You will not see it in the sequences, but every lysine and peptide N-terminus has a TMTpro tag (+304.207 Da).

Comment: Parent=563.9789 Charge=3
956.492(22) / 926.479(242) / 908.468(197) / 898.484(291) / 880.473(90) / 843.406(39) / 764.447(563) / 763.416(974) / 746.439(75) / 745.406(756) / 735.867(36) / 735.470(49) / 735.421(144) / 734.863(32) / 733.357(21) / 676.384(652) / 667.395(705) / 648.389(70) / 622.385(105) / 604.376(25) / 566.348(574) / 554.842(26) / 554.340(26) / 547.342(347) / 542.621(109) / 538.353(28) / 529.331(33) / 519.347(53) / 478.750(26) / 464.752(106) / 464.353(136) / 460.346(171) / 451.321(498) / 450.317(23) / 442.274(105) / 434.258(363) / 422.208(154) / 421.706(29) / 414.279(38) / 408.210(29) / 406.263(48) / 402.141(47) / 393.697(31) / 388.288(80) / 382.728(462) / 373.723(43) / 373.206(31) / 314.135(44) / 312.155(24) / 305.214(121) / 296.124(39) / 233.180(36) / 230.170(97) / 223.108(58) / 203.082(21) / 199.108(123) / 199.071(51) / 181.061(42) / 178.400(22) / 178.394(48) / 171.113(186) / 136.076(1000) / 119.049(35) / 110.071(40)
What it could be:
  ELESYPTDK | 99%
Mods: only the fixed ones
Chemical formula: C63[13C]14H122N12[15N]4O25
Calculated monoisotopic mass: 1688.9118 Da
Precursor mass error: +1.8 ppm
Bonds covered: 8 of 8
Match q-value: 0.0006
Organism: Saccharomyces cerevisiae
Order taken from the database: none
Annotation: 451.321 y1, 566.348 y2, 667.395 y3, 764.447 y4, 382.728 y4++, 434.258 b1, 547.342 b2, 676.384 b3, 763.416 b4, 926.479 b5, 746.439 y4-H2O, 373.723 y4-H2O++, 529.331 b2-H2O, 745.406 b4-H2O, 908.468 b5-H2O, 406.263 a1, 519.347 a2, 648.389 a3, 735.421 a4, 898.484 a5, 171.113 int(PT-CO), 199.108 int(PT), 296.124 int(PTD-H2O), 314.135 int(PTD), 136.076 imm(Y), 305.214 whole tag

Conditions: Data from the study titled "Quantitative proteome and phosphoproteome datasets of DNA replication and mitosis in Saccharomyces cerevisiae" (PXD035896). The specimen is from Saccharomyces cerevisiae. Conditions of this sample: strain: W303; material: cells; genotype: wild type; medium: YEPD (yeast extract, peptone, glucose); method: TMT isobaric labelling. Proteolysis: trypsin. Peptides were fragmented with HCD.